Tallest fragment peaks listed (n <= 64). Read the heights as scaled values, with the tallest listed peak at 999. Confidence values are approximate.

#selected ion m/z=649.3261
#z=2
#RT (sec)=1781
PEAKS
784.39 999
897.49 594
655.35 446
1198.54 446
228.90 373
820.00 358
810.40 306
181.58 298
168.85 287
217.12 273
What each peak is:
  655.35 y5+
  784.39 y6+
  897.49 y7+
Match: VGDEIEAFVYR (confidence 0.90)
Molecular formula: C59H88N14O19 | Monoisotopic mass: 1296.6350 Da | Precursor error: +2.0 ppm | Explained intensity: 47% | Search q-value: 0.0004 | Organism: Eubacterium maltosivorans | Neutral mass: 1296.638 Da | Stretches of unproven order: V1-E4, A7-R11

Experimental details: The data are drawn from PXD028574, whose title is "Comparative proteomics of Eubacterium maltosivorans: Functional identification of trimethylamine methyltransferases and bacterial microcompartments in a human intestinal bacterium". Sample origin: Eubacterium maltosivorans. Digestion was done with trypsin. Acquired on Orbitrap Exploris 480 with HCD.